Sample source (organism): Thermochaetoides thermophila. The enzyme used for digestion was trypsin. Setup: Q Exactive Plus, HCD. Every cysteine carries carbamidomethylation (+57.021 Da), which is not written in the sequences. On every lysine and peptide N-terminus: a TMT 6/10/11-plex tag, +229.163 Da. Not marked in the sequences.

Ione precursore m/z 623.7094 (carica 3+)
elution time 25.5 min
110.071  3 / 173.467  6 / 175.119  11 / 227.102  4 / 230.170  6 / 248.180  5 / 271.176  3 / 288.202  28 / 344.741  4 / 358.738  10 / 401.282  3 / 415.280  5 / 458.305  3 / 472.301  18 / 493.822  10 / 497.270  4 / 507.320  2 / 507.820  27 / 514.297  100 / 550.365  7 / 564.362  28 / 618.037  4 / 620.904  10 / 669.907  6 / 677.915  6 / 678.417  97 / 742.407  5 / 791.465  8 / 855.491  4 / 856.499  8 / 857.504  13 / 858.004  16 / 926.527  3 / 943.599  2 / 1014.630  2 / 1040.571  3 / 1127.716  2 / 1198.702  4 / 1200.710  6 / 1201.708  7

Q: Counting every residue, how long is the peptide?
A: It contains 12 residues.

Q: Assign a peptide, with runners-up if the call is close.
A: KELNALIDPELR, probability 99%

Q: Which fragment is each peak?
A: 175.12 y1, 288.20 y2, 514.30 y4, 742.41 y6, 855.49 y7, 926.53 y8, 1040.57 y9, 358.74 b2++, 415.28 b3++, 943.60 b4, 472.30 b4++, 1014.63 b5, 507.82 b5++, 1127.72 b6, 564.36 b6++, 620.90 b7++, 678.42 b8++, 791.47 b10++, 271.18 y2-NH3, 497.27 y4-NH3, 669.91 b8-NH3++, 618.04 prec-NH3+++, 227.10 int. PE, 230.17 tag ion

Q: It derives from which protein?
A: Ubiquitin carboxyl-terminal hydrolase (CTHT_0011600, G0S0X7, Chaetomium thermophilum), residues 440 to 451.

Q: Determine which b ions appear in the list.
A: b2, b3, b4, b5, b6, b7, b8 and b10.

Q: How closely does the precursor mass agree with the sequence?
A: The calculated m/z equals 623.7118; accordingly, the error equals -3.9 ppm.